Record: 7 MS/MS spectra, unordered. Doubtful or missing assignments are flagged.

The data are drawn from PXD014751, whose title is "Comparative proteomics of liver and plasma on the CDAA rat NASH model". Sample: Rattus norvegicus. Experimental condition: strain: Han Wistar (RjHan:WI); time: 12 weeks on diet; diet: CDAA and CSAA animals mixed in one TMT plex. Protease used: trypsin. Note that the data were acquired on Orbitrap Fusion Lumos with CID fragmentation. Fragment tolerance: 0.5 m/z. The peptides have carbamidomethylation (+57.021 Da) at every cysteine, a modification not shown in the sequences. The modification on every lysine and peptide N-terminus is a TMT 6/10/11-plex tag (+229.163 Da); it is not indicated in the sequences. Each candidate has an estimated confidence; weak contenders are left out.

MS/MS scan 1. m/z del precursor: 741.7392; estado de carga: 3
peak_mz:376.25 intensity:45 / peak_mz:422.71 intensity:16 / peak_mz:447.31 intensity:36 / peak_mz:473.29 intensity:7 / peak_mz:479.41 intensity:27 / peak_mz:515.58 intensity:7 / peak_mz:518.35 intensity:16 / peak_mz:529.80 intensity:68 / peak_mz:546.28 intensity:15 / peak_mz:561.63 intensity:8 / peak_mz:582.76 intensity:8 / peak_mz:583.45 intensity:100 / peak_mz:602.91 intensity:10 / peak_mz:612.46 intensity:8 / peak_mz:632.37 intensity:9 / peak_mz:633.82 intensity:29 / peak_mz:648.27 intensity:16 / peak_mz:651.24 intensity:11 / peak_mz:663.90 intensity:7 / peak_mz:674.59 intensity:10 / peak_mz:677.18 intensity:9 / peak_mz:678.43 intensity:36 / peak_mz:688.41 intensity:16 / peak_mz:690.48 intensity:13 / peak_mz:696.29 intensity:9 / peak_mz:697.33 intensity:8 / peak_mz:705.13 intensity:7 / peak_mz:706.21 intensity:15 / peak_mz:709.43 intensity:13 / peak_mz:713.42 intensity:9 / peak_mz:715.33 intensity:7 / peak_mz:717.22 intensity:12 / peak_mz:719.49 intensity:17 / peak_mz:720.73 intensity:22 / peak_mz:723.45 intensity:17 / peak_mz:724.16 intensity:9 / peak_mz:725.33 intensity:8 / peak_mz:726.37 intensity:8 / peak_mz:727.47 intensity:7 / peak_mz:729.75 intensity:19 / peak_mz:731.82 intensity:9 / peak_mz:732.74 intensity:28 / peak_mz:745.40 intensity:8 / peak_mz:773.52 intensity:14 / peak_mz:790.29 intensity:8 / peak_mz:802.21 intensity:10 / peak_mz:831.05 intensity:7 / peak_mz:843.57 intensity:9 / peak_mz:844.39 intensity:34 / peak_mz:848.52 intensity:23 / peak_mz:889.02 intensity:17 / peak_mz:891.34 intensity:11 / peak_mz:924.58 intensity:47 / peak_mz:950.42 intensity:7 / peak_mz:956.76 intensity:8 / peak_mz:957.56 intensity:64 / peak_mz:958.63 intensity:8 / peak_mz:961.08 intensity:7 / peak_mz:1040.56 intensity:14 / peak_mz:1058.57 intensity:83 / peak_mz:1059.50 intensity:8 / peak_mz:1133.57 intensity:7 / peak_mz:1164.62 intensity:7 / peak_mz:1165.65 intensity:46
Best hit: EAN(deam)SIVITPGYGLCAAK (confidence 0.95)
Species: Rattus norvegicus; Order not shown by the fragments: E1-S4, P9-Y11
Fragment matches: 583.45 is y9 2+, 1058.57 is b8, 529.80 is b8 2+, 957.56 is b7, 924.58 is b16 2+, 1165.65 is y9, 376.25 is y1, 678.43 is y4, 447.31 is y2, 844.39 is b6 or b14-H2O 2+, 633.82 is y10 2+, 848.52 is y6, 518.35 is y3, 688.41 is b11 2+, 773.52 is b13 2+ or y5-H2O, 1040.56 is b8-H2O, 690.48 is y11 2+, 717.22 is b12 2+, 632.37 is b4, 1059.50 is b8 isotope, 958.63 is b7 isotope, 745.40 is b5, 831.05 is y14-H2O 2+

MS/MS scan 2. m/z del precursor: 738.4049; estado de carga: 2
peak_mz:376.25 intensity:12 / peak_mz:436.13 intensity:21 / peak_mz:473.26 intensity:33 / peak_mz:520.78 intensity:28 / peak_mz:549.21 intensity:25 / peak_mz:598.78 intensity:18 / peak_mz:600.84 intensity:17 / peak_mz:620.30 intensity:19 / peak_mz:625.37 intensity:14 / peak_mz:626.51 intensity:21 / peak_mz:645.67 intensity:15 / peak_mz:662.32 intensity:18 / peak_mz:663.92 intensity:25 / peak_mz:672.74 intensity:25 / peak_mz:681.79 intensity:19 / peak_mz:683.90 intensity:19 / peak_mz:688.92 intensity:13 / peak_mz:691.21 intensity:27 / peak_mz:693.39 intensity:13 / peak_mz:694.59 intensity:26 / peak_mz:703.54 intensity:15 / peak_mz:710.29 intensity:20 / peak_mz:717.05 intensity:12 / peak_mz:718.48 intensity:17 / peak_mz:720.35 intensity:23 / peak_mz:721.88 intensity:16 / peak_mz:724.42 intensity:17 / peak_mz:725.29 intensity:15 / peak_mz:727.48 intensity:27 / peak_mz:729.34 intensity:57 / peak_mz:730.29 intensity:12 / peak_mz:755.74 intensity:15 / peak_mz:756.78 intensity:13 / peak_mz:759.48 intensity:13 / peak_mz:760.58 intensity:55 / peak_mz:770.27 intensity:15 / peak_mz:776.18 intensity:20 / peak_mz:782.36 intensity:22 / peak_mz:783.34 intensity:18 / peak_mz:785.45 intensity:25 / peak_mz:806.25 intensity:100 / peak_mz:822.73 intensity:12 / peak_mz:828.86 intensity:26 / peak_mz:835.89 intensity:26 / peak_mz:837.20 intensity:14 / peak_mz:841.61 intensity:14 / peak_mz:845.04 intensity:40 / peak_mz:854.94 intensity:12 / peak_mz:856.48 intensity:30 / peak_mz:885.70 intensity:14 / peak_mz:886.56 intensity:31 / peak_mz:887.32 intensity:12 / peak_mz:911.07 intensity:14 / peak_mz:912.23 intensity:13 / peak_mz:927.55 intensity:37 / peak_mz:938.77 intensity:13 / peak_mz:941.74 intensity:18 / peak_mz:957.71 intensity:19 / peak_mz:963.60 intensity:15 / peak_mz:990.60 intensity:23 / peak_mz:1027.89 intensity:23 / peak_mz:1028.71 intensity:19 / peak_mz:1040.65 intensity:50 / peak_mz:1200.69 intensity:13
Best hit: LGNTGIAALCSGL (confidence 0.99)
Species: Rattus norvegicus; Order not shown by the fragments: L1-I6, S11-L13
Fragment matches: 729.34 is prec-H2O 2+, 1040.65 is b9, 927.55 is b8, 856.48 is b7, 691.21 is y7, 549.21 is y5, 785.45 is b6, 436.13 is y4, 620.30 is y6, 1200.69 is b10

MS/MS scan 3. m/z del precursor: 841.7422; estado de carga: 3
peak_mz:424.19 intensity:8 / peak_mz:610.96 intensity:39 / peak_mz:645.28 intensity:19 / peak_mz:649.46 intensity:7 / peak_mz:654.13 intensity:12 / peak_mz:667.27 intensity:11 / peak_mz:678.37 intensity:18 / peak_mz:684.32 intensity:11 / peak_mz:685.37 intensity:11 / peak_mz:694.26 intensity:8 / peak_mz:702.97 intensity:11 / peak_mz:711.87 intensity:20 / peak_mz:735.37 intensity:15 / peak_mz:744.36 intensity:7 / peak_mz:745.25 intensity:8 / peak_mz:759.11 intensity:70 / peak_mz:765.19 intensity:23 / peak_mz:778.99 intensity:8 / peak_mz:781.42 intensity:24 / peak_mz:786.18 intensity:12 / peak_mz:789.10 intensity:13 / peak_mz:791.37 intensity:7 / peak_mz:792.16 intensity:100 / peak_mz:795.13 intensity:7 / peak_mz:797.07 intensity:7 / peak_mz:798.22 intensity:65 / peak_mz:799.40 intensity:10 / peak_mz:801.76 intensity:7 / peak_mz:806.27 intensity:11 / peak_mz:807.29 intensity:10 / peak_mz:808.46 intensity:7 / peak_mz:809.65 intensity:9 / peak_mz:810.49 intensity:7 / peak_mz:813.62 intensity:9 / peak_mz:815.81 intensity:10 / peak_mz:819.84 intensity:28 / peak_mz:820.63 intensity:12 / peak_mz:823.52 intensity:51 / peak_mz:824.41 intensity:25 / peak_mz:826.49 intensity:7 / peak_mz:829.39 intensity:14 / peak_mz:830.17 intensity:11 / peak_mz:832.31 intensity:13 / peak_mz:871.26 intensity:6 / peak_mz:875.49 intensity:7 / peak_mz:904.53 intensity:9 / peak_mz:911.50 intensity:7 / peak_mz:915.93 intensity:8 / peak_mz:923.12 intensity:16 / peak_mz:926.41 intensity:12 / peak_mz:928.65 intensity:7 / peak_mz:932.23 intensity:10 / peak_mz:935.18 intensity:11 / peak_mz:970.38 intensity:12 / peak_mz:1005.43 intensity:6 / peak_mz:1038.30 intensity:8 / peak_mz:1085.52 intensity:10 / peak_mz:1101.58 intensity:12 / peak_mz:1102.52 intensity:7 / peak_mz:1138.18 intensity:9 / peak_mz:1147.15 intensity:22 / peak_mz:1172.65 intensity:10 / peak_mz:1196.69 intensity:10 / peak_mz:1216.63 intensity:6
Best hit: YGDLPETNTSDPETLTEEAVL (confidence 0.90)
Order not shown by the fragments: Y1-L4, P5-E6, N8-T9, P12-L15, T16-A19
Fragment matches: 610.96 is b9 2+, 1147.15 is b19 2+, 711.87 is b11 2+, 645.28 is b10-H2O 2+, 678.37 is b4, 923.12 is b15-H2O 2+, 1101.58 is y10 or b8-H2O, 1196.69 is b20 2+, 932.23 is b15 2+, 904.53 is b6, 1138.18 is b19-H2O 2+, 1216.63 is y11, 1005.43 is b7

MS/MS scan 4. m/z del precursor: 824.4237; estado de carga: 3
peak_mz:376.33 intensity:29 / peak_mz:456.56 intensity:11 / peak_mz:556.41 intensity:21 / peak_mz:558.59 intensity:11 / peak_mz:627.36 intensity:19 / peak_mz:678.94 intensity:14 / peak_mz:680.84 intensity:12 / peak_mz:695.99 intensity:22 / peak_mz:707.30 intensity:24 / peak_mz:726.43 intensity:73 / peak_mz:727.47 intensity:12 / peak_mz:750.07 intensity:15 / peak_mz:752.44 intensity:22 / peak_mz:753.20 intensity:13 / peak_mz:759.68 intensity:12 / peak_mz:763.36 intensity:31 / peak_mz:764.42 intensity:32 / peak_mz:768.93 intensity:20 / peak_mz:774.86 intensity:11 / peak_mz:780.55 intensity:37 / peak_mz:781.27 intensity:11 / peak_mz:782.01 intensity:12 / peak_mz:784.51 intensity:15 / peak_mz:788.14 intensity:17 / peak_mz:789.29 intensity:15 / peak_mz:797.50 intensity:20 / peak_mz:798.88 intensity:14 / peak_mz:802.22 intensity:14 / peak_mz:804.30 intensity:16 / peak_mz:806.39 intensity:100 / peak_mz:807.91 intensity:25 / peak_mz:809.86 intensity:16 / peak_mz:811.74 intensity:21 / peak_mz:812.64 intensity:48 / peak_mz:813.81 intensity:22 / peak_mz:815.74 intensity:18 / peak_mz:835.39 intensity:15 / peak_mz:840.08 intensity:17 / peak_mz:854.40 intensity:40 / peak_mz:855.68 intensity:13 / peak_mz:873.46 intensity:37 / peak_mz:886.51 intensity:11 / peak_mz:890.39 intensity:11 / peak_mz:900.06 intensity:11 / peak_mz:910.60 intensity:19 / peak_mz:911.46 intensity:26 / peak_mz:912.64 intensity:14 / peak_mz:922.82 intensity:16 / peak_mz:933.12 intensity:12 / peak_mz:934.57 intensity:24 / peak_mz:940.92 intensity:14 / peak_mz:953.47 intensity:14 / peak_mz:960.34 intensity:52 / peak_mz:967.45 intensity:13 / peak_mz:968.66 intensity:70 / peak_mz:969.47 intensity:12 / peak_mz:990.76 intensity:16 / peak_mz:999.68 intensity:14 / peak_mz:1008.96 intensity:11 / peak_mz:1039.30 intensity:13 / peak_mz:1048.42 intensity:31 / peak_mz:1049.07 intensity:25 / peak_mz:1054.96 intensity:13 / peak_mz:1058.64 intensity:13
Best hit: NIVAVGAGFCDGLGFGDN(deam)TK (confidence 0.45)
Fragment matches: 726.43 is b5, 968.66 is y7, 854.40 is b15 2+ or b7, 780.55 is y12 2+ or b14 2+, 873.46 is y15 2+, 764.42 is y5, 1048.42 is b19 2+, 376.33 is y1, 911.46 is y6 or b8, 707.30 is y4 or y11 2+, 695.99 is b12 2+, 752.44 is b13 2+, 556.41 is b3, 627.36 is b4 or y10 2+, 922.82 is y16 2+, 1058.64 is b9, 969.47 is y7 isotope, 727.47 is b5 isotope

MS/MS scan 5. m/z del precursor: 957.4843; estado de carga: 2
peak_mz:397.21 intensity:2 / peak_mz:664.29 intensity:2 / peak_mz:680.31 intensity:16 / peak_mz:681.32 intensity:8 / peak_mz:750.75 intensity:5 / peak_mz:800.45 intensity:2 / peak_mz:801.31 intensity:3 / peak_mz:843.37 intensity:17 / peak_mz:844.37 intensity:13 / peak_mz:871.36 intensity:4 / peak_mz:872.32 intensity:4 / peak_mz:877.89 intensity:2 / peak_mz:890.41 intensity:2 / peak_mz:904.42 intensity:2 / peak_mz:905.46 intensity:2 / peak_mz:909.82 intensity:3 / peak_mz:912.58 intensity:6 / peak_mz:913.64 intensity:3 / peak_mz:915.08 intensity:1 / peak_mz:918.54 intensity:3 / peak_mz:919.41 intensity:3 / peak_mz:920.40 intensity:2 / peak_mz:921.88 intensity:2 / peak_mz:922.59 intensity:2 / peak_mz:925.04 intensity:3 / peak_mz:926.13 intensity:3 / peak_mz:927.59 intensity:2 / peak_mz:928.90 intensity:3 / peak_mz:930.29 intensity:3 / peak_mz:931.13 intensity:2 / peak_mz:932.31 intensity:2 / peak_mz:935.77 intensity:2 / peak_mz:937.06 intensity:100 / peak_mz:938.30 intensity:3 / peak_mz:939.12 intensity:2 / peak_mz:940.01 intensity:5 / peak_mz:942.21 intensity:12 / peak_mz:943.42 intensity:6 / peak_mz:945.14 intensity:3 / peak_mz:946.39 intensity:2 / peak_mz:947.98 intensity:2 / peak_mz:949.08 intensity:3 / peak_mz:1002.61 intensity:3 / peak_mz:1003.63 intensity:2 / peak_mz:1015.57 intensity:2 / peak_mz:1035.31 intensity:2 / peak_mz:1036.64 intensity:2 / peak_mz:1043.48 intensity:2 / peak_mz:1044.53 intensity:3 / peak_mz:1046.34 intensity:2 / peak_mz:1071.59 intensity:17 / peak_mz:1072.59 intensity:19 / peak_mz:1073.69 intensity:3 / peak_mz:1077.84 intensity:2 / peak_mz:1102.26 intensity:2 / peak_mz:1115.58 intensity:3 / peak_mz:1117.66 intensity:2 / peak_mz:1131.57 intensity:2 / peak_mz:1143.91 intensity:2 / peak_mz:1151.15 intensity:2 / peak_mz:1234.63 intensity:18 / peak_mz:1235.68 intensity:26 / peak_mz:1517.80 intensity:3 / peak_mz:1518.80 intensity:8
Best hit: QIDTLAAEYPSVTNY (confidence 0.50)
Fragment matches: 1234.63 is b9, 843.37 is y7, 1071.59 is b8, 680.31 is y6, 681.32 is y6 isotope, 871.36 is b6, 1517.80 is b12, 800.45 is b5, 397.21 is y3

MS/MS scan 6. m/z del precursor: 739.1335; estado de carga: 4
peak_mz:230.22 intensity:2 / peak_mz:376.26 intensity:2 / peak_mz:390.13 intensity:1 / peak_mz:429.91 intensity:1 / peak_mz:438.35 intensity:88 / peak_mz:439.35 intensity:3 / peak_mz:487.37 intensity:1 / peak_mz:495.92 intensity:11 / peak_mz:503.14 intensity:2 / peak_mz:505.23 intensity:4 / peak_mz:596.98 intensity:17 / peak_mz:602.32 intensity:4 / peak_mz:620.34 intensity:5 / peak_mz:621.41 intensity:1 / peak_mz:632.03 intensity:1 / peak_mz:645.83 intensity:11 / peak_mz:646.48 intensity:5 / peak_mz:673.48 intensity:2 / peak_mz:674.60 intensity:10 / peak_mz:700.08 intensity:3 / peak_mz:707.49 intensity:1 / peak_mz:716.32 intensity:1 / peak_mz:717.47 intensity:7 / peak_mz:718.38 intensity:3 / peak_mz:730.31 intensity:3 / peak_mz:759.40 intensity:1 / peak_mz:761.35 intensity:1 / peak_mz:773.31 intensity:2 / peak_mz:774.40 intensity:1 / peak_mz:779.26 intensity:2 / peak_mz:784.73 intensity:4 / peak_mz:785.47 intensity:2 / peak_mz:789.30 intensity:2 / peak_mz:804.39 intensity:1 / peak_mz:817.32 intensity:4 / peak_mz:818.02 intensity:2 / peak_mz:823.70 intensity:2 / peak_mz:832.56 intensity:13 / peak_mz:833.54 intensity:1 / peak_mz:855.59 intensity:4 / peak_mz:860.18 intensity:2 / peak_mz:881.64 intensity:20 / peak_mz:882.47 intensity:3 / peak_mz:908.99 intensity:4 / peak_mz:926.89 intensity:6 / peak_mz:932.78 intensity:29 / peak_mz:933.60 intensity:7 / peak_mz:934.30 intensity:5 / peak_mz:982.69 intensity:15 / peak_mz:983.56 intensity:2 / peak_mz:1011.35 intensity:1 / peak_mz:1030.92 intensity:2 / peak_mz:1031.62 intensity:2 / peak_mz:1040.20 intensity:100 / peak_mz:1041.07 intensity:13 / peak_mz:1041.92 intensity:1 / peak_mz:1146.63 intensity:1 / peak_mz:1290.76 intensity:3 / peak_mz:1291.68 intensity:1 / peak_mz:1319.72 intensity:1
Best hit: CLVAMEKPASTDSDDVRDEK (confidence 0.99)
Species: Rattus norvegicus; Order not shown by the fragments: L2-A4, P8-D12, S13-D14, V16-R17
Fragment matches: 1040.20 is b15 2+, 438.35 is y5 2+, 881.64 is b12 2+, 596.98 is y8 2+, 982.69 is b14 2+, 832.56 is y13 2+, 495.92 is y6 2+, 645.83 is b7 2+, 674.60 is y14 3+, 717.47 is y15 3+, 620.34 is y3, 855.59 is y19 3+, 505.23 is y2, 1290.76 is b7, 376.26 is y1, 673.48 is b4, 621.41 is y3 isotope, 1291.68 is b7 isotope

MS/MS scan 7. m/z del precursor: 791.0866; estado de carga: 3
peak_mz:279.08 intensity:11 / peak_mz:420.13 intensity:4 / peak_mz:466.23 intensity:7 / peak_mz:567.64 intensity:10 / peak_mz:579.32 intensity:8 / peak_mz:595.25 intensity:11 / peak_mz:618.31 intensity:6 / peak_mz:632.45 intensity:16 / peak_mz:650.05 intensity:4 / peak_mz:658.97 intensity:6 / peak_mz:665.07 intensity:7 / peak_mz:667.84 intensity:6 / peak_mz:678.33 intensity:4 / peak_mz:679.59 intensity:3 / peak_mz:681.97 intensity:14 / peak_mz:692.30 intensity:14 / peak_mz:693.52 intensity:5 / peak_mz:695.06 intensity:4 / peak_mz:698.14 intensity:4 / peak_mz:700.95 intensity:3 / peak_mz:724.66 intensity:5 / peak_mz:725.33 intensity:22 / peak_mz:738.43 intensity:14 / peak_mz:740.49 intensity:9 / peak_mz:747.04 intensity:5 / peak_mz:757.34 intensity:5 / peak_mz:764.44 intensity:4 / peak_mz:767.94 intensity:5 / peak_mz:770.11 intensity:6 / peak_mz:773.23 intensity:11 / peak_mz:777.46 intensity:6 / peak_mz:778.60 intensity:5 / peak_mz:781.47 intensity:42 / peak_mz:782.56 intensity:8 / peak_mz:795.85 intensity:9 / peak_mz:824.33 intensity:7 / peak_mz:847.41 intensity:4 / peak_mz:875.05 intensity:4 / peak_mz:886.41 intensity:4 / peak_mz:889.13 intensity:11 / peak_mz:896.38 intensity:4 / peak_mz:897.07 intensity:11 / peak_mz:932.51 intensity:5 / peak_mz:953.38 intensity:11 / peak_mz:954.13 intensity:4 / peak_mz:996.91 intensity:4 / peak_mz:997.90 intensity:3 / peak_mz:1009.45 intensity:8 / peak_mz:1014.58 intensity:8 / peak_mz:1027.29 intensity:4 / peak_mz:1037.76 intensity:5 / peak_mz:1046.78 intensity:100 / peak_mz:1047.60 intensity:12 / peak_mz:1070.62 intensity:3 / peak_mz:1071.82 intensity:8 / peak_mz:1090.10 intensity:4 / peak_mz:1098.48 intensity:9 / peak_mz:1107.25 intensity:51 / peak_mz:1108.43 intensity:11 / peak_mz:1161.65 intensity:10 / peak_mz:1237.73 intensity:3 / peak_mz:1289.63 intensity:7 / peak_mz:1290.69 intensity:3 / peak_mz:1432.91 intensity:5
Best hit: GYEVVKEVLDGEEFSGR (confidence 0.99)
Species: Rattus norvegicus; Order not shown by the fragments: G1-E3, K6-E7, G11-E12, F14-S15, G16-R17
Fragment matches: 781.47 is y7, 632.45 is b7 2+, 738.43 is b9 2+, 681.97 is b8 2+, 897.07 is y14 2+, 889.13 is b12 2+, 595.25 is y5, 953.38 is b13 2+, 795.85 is b10 2+, 1009.45 is y9, 782.56 is y7 isotope, 579.32 is b3, 466.23 is y4, 777.46 is b5, 896.38 is y8, 847.41 is y13 2+, 1090.10 is b16-H2O 2+, 678.33 is b4, 1070.62 is b15 2+